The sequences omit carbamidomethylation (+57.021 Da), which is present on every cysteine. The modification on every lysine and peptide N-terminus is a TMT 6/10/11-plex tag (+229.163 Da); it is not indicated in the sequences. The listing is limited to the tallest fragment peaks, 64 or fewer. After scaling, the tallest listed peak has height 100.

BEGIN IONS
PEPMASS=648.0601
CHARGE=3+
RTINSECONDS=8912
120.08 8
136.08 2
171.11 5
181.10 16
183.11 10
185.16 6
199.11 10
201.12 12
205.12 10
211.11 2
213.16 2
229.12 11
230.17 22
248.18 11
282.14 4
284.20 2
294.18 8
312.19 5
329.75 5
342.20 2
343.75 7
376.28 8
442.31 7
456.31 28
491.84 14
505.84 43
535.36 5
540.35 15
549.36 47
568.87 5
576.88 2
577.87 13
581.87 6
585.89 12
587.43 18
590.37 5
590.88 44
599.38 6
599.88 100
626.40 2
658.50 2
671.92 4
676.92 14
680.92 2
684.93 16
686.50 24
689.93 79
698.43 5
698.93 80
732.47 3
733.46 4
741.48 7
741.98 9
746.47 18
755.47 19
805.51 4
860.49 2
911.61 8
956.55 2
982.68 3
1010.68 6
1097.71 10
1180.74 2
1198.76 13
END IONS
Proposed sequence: KVPQVSTPTLVEVS
Assignment confidence: firm, 99%
Chemical formula: C82[13C]8H154N18[15N]2O26
Backbone bonds with an ion: 9 of 13
Measured neutral mass: 1941.158 Da
Peptide ends: one end was not made by the enzyme
Peak assignments:
- int. TP-28, 171.11
- int. TP-18, 181.10
- int. LV-28, 185.16
- int. TP, 199.11
- int. VE-28, 201.12
- y2, 205.12
- int. VE-18, 211.11
- int. LV, 213.16
- int. VE, 229.12
- tag ion, 230.17
- int. PTL-18, 294.18
- int. PTL, 312.19
- int. LVE, 342.20
- b2(2+), 343.75
- b4(2+), 456.31
- b5(2+), 505.84
- b6-18(2+), 540.35
- b6(2+), 549.36
- b1, 587.43
- b7-18(2+), 590.88
- b7(2+), 599.88
- a2, 658.50
- b2, 686.50
- b9-18(2+), 689.93
- b9(2+), 698.93
- b10-18(2+), 746.47
- b10(2+), 755.47
- b4, 911.61
- a5, 982.68
- b5, 1010.68
- b6, 1097.71
- b7-18, 1180.74
- b7, 1198.76

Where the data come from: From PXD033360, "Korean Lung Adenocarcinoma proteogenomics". Taxonomy: Homo sapiens. Sample conditions: material: lung tissue; clinical group: never-smoker lung adenocarcinoma without EGFR or ALK alteration; extract: tryptic peptides, high-pH reversed-phase fraction, global proteome; fraction: 12. Proteins were subjected to digestion with trypsin. Data were collected with HCD fragmentation on Q Exactive.